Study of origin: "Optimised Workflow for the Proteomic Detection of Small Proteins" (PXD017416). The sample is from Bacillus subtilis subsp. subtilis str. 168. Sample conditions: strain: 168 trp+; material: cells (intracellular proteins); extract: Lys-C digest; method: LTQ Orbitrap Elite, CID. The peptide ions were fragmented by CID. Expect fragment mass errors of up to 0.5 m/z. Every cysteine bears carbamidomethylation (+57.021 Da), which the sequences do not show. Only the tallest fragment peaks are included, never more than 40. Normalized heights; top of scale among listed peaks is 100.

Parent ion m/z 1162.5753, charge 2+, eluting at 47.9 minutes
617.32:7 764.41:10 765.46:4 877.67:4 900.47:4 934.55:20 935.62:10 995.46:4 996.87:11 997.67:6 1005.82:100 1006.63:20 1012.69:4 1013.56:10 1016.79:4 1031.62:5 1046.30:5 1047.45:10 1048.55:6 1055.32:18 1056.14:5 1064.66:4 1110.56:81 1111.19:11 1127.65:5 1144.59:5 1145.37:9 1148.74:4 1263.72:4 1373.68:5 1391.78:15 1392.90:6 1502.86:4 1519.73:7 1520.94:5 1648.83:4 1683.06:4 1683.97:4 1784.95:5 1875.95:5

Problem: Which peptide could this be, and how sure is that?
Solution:
1. SQVPETYQENTLGLFGDQLGK	very strong, 99%

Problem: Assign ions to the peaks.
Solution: 617.32: y6, 764.41: y7, 765.46: y7 13C, 877.67: y8, 934.55: y9, 935.62: y9 13C, 1005.82: y18^2+, 1047.45: y10, 1048.55: y10 13C, 1055.32: y19^2+, 1148.74: y11, 1391.78: y13, 1392.90: y13 13C, 1502.86: y14-NH3, 1519.73: y14

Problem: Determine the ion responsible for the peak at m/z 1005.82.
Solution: It is y18^2+ at m/z 1005.82: the last 18 residues (PETYQENTLGLFGDQLGK), charge 2+.

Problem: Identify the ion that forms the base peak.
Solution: At m/z 1005.82: y18^2+, corresponding to the last 18 residues (PETYQENTLGLFGDQLGK), charge 2+.

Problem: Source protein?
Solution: Serine protease Do-like HtrB (htrB, Q9R9I1), residues 360 to 380.